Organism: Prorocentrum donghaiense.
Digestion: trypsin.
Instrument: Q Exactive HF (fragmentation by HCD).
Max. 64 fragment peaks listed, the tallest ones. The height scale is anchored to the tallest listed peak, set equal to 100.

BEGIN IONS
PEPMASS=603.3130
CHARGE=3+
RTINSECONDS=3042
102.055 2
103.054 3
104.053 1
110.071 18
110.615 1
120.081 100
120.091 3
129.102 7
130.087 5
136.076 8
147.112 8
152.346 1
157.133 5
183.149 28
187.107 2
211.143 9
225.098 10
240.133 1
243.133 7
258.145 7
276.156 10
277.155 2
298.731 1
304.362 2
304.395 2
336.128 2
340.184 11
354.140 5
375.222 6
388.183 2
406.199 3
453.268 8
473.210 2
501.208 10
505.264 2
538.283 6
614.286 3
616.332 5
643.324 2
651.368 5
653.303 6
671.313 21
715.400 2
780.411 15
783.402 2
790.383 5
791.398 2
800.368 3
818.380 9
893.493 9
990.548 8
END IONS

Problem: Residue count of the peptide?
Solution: Length: 15 residues.

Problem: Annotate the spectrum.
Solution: 147.11 -> y1, 276.16 -> y2, 375.22 -> y3, 538.28 -> y4, 651.37 -> y5, 780.41 -> y6, 893.49 -> y7, 990.55 -> y8, 225.10 -> b2, 354.14 -> b3, 501.21 -> b4, 614.29 -> b5, 671.31 -> b6, 818.38 -> b7, 129.10 -> y1-H2O, 130.09 -> y1-NH3, 258.15 -> y2-H2O, 336.13 -> b3-H2O, 653.30 -> b6-H2O, 800.37 -> b7-H2O, 473.21 -> a4, 790.38 -> a7, 183.15 -> int PI-CO, 211.14 -> int PI, 243.13 -> int IE, 277.16 -> int LY, 340.18 -> int PIE, 388.18 -> int ELY-H2O, 406.20 -> int ELY, 453.27 -> int PIEL, 505.26 -> int ELYV, 616.33 -> int PIELY, 715.40 -> int PIELYV, 102.06 -> Imm-E, 110.07 -> Imm-H, 120.08 -> Imm-F, 136.08 -> Imm-Y

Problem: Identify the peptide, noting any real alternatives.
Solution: HSEFIGFPIELYVEK
Probability: 0.99

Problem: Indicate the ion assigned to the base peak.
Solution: The peak at m/z 120.081 is the ion Imm-F, which here means the immonium ion of phenylalanine.